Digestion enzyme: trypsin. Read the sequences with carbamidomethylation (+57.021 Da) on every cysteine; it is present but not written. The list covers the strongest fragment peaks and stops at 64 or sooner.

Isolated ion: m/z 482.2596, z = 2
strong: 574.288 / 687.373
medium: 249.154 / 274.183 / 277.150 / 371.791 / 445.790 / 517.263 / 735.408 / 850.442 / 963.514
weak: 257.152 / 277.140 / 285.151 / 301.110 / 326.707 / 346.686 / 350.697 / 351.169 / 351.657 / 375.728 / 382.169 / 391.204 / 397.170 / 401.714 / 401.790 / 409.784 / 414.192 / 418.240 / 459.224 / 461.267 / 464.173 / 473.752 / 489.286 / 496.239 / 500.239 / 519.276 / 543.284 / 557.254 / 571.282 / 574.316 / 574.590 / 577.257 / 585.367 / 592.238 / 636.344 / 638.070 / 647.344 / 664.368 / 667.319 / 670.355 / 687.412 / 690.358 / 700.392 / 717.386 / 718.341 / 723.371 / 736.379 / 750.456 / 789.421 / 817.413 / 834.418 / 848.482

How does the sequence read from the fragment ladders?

Precursor m/z = 482.2596, charge = 2+, neutral mass = 962.505 Da.

From the C-terminus, the y series, with water plus one proton (19.018) as its origin:
y2 274.183: +255.165 = possibly R + V
y4 517.263: +243.080 = possibly D + Q, or E + N
y5 574.288: +57.025 = G
y6 687.373: +113.085 = L/I
y7 850.442: +163.069 = Y
Between the last y ion and the whole peptide (MH+): 113.07 = L/I

b ions in order from the N-terminus, measured from a proton (1.007):
b2 277.150: +276.143 = possibly L/I + Y
b? 690.358: +413.208 = an unread stretch
b? 789.421: +99.063 = V
What is left from the last b ion to MH+ less water: 156.08 = R

These singly charged ions give only part of the sequence: LYLG[243.080 Da]VR. Mass does not tell L from I, so L stands for either.

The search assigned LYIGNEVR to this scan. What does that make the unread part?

NE weighs 243.086, for the gap of 243.080.
Whole peptide: calculated 962.519 Da, measured 962.505.

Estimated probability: 0.99
Assignments: {"687.373": "y6+", "574.288": "y5+", "850.442": "y7+", "963.514": "precursor+", "249.154": "a2+", "277.150": "b2+", "517.263": "y4+", "274.183": "y2+", "557.254": "y5-NH3+", "414.192": "int(IGNE)", "670.355": "y6-NH3+", "285.151": "int(IGN)", "301.110": "int(GNE)", "473.752": "precursor-NH3++", "789.421": "b7+", "690.358": "b6+", "543.284": "b5-H2O+", "500.239": "y4-NH3+"}